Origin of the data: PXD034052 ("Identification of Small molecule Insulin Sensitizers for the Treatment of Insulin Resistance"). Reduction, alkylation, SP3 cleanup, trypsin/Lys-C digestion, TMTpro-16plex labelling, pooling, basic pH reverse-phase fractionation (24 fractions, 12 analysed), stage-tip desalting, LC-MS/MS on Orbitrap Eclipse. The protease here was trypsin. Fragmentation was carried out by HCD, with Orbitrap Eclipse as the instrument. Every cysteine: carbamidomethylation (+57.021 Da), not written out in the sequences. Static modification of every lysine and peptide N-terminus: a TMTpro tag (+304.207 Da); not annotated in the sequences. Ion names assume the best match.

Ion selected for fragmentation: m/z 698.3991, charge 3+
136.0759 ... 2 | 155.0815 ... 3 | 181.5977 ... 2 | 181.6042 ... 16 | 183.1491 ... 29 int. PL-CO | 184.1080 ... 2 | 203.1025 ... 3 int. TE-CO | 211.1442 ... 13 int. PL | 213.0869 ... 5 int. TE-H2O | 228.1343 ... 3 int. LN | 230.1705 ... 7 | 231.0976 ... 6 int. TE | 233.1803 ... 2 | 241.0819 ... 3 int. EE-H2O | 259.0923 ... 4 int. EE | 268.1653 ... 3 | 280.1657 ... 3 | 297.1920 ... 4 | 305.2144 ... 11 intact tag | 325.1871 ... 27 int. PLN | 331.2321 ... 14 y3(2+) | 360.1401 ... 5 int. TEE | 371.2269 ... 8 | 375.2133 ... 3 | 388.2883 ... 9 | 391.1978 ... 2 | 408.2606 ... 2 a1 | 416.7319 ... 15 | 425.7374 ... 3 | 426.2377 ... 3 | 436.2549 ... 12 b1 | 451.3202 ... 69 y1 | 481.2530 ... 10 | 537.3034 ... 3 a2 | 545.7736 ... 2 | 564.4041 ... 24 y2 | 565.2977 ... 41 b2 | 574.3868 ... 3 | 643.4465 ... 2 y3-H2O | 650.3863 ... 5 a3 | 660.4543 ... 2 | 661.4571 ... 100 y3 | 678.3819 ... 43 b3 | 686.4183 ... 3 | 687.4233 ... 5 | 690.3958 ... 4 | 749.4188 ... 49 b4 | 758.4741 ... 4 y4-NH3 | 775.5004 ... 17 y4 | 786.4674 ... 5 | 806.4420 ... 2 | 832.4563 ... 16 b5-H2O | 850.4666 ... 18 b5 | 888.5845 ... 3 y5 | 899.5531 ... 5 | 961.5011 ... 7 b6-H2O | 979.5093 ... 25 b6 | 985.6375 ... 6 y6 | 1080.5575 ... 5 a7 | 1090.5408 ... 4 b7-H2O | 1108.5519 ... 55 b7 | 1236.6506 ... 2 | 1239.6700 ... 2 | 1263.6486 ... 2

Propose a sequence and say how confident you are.
#1 MEIATEEPLNPIK 0.99